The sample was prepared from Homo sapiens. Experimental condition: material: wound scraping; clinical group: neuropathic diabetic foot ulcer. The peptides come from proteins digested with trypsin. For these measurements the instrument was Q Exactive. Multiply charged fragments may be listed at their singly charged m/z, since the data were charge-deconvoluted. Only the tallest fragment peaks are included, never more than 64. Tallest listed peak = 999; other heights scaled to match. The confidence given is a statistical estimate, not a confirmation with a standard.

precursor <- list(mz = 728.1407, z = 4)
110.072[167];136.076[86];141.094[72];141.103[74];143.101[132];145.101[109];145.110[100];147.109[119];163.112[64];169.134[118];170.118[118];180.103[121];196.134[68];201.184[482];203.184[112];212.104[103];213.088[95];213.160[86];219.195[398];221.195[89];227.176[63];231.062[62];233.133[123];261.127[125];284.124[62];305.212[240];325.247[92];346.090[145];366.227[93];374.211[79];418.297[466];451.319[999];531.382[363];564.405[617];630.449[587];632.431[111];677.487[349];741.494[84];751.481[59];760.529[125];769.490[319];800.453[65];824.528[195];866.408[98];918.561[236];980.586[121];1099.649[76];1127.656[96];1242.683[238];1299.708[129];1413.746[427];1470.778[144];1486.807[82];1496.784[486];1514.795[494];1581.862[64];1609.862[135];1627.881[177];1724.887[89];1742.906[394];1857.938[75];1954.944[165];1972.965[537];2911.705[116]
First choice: [+304.2054]-IITHPNFN[+0.9840]GNTLDN[+0.9840]DIM[+15.9949]LIK[+304.2054] (95%)
Molecular formula: C115[13C]14H209N31[15N]2O40S
Monoisotopic mass: 2908.5466 Da
Mass error: -4.4 ppm
Intensity explained: 67%
Bonds covered: 18 of 19
Precursor neutral mass: 2908.534 Da
Order not shown by the fragments: P5-N6
What each peak is:
* 110.072 = Imm-H
* 212.104 = PN internal
* 227.176 = LI internal
* 231.062 = DN[+0.9840] internal
* 233.133 = IM[+15.9949]-28 internal
* 261.127 = IM[+15.9949] internal
* 305.212 = cleaved tag
* 346.090 = DN[+0.9840]D internal
* 374.211 = IM[+15.9949]L internal
* 418.297 = b1
* 451.319 = y1
* 531.382 = b2
* 564.405 = y2
* 632.431 = b3
* 677.487 = y3
* 741.494 = a4
* 751.481 = b4-18
* 760.529 = y4-64
* 769.490 = b4
* 824.528 = y4
* 980.586 = b6
* 1127.656 = b7
* 1242.683 = b8
* 1299.708 = b9
* 1413.746 = b10
* 1486.807 = a11
* 1496.784 = b11-18
* 1514.795 = b11
* 1609.862 = b12-18
* 1627.881 = b12
* 1724.887 = b13-18
* 1742.906 = b13
* 1857.938 = b14
* 1954.944 = b15-18
* 1972.965 = b15